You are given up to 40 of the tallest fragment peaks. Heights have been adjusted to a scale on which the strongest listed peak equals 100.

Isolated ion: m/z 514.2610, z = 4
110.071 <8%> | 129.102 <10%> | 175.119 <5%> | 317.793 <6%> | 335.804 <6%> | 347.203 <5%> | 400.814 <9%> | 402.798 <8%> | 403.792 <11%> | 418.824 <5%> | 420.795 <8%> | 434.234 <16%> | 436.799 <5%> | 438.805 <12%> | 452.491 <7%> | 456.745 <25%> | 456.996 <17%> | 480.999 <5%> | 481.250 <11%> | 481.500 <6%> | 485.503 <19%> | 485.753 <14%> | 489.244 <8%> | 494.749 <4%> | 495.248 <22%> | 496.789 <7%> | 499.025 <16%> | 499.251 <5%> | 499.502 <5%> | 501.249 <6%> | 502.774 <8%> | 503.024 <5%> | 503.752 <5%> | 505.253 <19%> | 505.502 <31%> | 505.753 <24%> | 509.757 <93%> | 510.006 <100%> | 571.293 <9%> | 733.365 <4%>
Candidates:
* DDGRRTLRVQGNDHSATR, fairly confident
Modifications: none; Elemental formula: C80H136N34O30; Monoisotopic mass: 2053.0162 Da; Intensity explained: 57%; Protein match: Inter-alpha-trypsin inhibitor heavy chain H4 (ITIH4, Q14624); Protein positions: 891-908; Protein's organism: Homo sapiens; Observed mass: 2053.015 Da; Order taken from the database: G3-D13, A16-T17
Ion assignments: 510.006: precursor-NH3++++, 509.757: precursor-H2O++++, 456.745: y(16)++++, 495.248: b(13)+++, 485.503: y(17)++++, 456.996: y(16)++++ isotope, 434.234: y(4), 485.753: y(17)++++ isotope, 571.293: y(5), 110.071: imm(H), 347.203: y(3), 175.119: y(1), 733.365: b(13)-H2O++

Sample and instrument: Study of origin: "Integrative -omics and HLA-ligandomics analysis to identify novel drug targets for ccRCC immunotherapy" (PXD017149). The material is from Homo sapiens. Sample details: material: tumor tissue; clinical group: clear cell renal cell carcinoma; extract: HLA class II peptides (Tü39 and L243 immunoprecipitation). No protease digestion was performed before the peptides were measured. Instrument used: LTQ Orbitrap. Fragmentation used: HCD.